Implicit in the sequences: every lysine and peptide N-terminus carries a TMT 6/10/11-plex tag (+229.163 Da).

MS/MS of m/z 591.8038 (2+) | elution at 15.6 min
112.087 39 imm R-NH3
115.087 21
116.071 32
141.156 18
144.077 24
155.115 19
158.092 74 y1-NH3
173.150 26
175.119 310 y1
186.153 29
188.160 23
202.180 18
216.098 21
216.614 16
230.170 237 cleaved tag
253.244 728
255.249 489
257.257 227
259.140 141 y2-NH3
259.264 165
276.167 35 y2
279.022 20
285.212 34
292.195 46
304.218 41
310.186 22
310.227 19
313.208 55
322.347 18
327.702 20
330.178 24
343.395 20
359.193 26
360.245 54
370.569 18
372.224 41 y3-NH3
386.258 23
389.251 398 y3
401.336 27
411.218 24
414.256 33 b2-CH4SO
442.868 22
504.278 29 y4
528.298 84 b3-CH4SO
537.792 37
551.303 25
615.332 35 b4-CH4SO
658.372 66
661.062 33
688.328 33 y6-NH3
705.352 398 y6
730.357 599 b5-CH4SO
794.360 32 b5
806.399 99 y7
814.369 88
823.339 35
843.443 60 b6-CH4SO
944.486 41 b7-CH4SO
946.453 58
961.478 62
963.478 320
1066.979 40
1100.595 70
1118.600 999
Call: M(ox)TNSDLTR (very high, 99%)
Modified residues: oxidation on M1; Mass error: +1.5 ppm; Bonds covered: 6 of 7; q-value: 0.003; Observed mass: 1181.593 Da; Order not fixed by the main ion series: N3-S4

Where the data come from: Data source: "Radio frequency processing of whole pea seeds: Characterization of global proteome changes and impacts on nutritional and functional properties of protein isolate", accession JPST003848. The sample was sourced from Lathyrus oleraceus subsp. oleraceus. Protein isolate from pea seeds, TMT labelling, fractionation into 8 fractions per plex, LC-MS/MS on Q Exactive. Conditions of this sample: material: seed protein isolate. The digest was prepared with trypsin. Analysis was carried out on Q Exactive.